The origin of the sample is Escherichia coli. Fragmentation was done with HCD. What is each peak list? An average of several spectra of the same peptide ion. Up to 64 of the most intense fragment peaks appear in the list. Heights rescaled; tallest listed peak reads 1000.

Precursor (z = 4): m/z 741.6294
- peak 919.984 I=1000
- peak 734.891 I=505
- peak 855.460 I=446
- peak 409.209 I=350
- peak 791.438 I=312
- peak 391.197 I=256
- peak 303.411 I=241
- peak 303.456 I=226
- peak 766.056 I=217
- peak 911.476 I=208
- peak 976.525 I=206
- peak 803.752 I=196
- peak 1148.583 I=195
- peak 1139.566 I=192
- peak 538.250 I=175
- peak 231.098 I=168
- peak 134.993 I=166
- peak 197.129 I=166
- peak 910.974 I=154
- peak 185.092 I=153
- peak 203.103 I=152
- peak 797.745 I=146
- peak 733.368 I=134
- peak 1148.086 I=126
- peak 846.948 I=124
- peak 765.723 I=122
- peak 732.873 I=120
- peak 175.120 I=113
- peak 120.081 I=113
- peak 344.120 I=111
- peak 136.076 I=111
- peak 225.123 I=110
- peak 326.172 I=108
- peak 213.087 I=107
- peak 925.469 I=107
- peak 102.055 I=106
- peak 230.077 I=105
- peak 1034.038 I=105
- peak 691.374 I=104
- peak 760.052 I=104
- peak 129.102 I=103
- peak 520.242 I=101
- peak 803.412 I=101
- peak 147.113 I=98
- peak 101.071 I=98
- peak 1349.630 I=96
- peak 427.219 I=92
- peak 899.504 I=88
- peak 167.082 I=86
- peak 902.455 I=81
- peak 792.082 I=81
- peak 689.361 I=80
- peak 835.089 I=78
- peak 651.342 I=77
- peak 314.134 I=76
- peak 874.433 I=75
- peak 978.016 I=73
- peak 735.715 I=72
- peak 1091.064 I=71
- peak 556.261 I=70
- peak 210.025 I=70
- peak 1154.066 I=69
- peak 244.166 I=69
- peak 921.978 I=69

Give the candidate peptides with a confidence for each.
E(pyro)LTTEIDNNIEQISSYKSEITELRR, probability 99%

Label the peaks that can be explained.
m/z 101.07: imm Q
m/z 102.06: imm E
m/z 136.08: imm Y
m/z 175.12: y1
m/z 185.09: internal TT-H2O
m/z 197.13: a2
m/z 203.10: internal TT
m/z 213.09: internal TE-H2O
m/z 225.12: b2
m/z 230.08: internal DN
m/z 231.10: internal TE
m/z 326.17: b3
m/z 344.12: internal DNN
m/z 409.21: b4-H2O
m/z 427.22: b4
m/z 538.25: b5-H2O
m/z 556.26: b5
m/z 689.36: y17 3+
m/z 691.37: y11 2+
m/z 734.89: y12 2+
m/z 765.72: y19 3+
m/z 766.06: y19 3+ iso1
m/z 791.44: y13 2+
m/z 803.41: y20 3+
m/z 803.75: y20 3+ iso1
m/z 846.95: y14-NH3 2+
m/z 855.46: y14 2+
m/z 899.50: y7-NH3
m/z 910.97: y15-H2O 2+
m/z 911.48: y15-NH3 2+
m/z 919.98: y15 2+
m/z 976.53: y16 2+
m/z 1139.57: y19-NH3 2+
m/z 1148.09: y19 2+
m/z 1148.58: y19 2+ iso1

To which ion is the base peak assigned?
That's y15 2+ at m/z 919.984, in other words the last 15 residues (EQISSYKSEITELRR), charge 2+.

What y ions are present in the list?
y1, y11, y12, y13, y14, y15, y16, y17, y19 and y20.